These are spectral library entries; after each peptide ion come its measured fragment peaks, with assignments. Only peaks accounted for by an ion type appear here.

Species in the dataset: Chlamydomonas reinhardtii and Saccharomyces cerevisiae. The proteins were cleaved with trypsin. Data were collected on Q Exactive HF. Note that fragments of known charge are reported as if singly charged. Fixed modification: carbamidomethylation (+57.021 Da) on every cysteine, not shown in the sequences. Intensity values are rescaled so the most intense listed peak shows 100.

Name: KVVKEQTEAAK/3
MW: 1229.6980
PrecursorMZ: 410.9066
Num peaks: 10
129.10 100 y1-H2O
130.09 21 y1-NH3
147.11 30 y1
201.12 5 y2-NH3
289.19 11 y3
327.24 8 b3
452.74 19 y8^2
502.27 7 y9^2
776.38 20 y7
904.48 22 y8
Confidence: 99%

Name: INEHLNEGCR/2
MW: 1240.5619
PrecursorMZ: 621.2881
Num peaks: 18
86.10 56 imm. L/I
102.06 32 imm. E
110.07 55 imm. H
175.12 58 y1
200.14 5 a2
228.14 21 b2
381.15 12 NEH internal
392.17 37 y3
494.23 21 b4
507.73 6 y8^2
521.21 11 y4
556.24 10 y9-NH3^2
607.32 7 b5
635.26 93 y5
748.34 100 y6
885.40 98 y7
1014.44 34 y8
1128.48 7 y9
Confidence: 99%

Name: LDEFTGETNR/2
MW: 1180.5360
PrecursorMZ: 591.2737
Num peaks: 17
84.04 5 imm. E-H2O
86.10 100 imm. L/I
87.06 4 imm. N
102.06 14 imm. E
112.09 6 imm. R-NH3
120.08 15 imm. F
158.09 6 y1-NH3
175.12 55 y1
201.12 20 a2
229.12 15 b2
358.16 7 b3
390.21 4 y3
576.27 17 y5
677.32 23 y6
824.39 4 y7
953.43 5 y8
1068.45 8 y9
Confidence: 99%